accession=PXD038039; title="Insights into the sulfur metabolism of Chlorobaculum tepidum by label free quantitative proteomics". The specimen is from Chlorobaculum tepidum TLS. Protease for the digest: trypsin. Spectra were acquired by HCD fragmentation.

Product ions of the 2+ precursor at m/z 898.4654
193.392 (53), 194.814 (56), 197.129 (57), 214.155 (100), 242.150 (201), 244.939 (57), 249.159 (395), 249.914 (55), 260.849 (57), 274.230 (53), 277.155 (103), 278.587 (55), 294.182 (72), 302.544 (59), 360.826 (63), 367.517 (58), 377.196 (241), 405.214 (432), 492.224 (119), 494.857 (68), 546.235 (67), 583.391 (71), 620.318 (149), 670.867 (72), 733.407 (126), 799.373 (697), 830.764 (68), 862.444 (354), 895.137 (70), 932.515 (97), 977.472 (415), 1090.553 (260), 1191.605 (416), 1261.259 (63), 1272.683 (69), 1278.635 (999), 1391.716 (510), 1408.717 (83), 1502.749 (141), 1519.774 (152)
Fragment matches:
- y3 +MAR, 377.196
- y4 +D, 492.224
- y5 +K, 620.318
- y6 +L, 733.407
- y7 +E, 862.444
- y8 +D, 977.472
- y9 +I, 1090.553
- y10 +T, 1191.605
- y11 +S, 1278.635
- y12 +L, 1391.716
- y13 +Q, 1519.774
- b2 +YL, 277.155
- b3 +Q, 405.214
- y13-NH3, 1502.749
- a2, 249.159
- internal LQ-CO, 214.155
- internal LQ, 242.150
Plausible peptides: {"YLQLSTIDELKDMAR": 0.99}
PTMs: none
Bonds covered: 11 of 14
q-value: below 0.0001
Precursor neutral mass: 1794.916 Da
Order not shown by the fragments: Y1-L2, M13-R15